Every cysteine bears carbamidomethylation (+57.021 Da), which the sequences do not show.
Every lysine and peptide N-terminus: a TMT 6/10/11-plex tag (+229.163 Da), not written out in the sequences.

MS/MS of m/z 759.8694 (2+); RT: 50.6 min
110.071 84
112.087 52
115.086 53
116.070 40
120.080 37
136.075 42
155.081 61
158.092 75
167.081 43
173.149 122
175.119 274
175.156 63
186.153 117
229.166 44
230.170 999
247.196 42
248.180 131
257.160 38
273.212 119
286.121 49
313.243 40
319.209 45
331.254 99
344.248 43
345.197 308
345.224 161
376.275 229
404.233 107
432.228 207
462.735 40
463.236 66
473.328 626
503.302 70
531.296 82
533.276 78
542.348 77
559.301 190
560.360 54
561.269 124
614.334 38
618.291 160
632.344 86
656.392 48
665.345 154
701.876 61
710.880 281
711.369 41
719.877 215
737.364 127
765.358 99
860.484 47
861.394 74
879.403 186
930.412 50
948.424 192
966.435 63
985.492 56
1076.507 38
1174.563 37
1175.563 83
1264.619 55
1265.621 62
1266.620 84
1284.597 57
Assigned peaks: 120.080 is immonium F | 230.170 is tag ion | 345.197 is b1 | 376.275 is y1 | 404.233 is a2 | 432.228 is b2 | 473.328 is y2 | 533.276 is a3 | 542.348 is y3-H3PO4 | 561.269 is b3 | 618.291 is b4 | 656.392 is y4-H3PO4 | 710.880 is precursor-H3PO4++ | 737.364 is a5 | 765.358 is b5 | 860.484 is y6-H3PO4 | 861.394 is b6-H2O | 879.403 is b6 | 948.424 is b7-H3PO4
Peptide: DSEGFNS[Phospho]PK [0.99]
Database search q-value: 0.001
Source protein: Centriolar coiled-coil protein of 110 kDa (CCP110, O43303)
Protein positions: 164-172
Organism: Homo sapiens
Residues the ladder does not order: none

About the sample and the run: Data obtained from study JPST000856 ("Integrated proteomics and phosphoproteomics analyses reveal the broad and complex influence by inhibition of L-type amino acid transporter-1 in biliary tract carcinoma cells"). This one is from Homo sapiens. Sample conditions: strain: HuCCT1; material: biliary tract cancer cells; extract: IMAC phosphopeptide enrichment. Enzymatic digestion was performed using trypsin. The peptides were measured on Q Exactive.